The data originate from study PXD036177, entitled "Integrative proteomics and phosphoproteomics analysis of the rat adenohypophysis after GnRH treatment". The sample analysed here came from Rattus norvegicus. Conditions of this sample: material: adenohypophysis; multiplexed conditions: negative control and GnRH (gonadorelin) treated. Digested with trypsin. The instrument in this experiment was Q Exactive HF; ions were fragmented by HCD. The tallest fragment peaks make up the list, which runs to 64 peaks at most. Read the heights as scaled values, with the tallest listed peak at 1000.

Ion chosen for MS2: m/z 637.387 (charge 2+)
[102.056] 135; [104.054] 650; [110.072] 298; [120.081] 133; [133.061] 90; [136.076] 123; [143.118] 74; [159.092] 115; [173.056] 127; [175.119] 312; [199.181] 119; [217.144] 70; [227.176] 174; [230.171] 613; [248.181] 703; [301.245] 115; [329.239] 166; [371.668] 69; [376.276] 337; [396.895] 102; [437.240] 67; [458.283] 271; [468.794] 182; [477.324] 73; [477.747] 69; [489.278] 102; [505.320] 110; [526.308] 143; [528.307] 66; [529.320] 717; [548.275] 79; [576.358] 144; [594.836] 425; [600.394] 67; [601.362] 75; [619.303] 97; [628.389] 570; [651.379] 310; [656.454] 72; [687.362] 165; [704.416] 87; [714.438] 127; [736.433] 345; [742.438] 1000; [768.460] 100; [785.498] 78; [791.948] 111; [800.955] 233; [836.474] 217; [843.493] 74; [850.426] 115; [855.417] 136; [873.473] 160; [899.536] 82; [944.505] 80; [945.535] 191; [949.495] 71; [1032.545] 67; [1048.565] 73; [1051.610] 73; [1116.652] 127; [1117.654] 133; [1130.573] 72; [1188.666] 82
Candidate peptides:
1. [TMT6plex]-VTLLENLSR (fairly confident)
Modified residues: a TMT 6/10/11-plex tag on the N-terminus | Chemical formula: C53[13C]4H101N14[15N]O17 | Backbone bonds with an ion: 5 of 8 | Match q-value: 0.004 | Order taken from the database: T2-L4, L7-S8
Fragment annotation:
* 230.171 = whole tag
* 628.389 = p-H2O²⁺
* 175.119 = y1
* 945.535 = y8
* 329.239 = b1
* 102.056 = Imm-E
* 301.245 = a1
* 489.278 = y4
* 899.536 = b6
* 785.498 = b5
* 656.454 = b4